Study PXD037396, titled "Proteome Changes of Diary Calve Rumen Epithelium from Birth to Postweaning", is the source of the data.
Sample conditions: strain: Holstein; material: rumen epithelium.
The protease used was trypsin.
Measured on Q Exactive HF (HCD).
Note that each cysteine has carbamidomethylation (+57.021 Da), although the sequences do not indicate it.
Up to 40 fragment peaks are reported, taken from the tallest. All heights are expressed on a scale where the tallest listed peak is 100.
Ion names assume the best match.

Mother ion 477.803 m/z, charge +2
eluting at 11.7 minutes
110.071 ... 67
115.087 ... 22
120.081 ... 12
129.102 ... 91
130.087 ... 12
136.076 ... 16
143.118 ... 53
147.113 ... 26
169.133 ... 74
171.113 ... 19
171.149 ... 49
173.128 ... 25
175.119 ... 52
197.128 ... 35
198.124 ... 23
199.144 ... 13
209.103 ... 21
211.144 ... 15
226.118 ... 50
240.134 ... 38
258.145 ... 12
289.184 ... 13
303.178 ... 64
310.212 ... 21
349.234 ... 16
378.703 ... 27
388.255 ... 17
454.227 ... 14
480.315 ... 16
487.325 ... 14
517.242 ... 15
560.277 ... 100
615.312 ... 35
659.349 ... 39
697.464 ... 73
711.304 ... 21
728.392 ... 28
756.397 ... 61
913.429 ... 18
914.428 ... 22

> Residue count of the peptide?
The peptide has 9 residues.

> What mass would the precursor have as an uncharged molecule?
It is 953.591 Da, since (m/z − 1.00728) × 2 gives that value.

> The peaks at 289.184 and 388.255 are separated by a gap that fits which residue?
Between the peaks lies a gap of 99.071, matching valine (V), for which the residue mass is 99.068.

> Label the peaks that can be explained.
  147.113 y1+ +K
  289.184 y3+ +AA
  388.255 y4+ +V
  487.325 y5+ +V
  697.464 y7+ +PL
  349.234 y7++
  258.145 b2+ +KE
  129.102 y1-H2O+
  130.087 y1-NH3+
  240.134 b2-H2O+

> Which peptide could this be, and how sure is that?
KEPLVVAAK (prob. 99%)

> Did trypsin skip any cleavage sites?
The enzyme failed to cut after K1, giving a count of 1.

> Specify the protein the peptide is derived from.
Mitochondrial peptide methionine sulfoxide reductase (MSRA, P54149), residues 39 to 47.

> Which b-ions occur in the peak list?
b2.

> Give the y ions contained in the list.
y1, y3, y4, y5 and y7.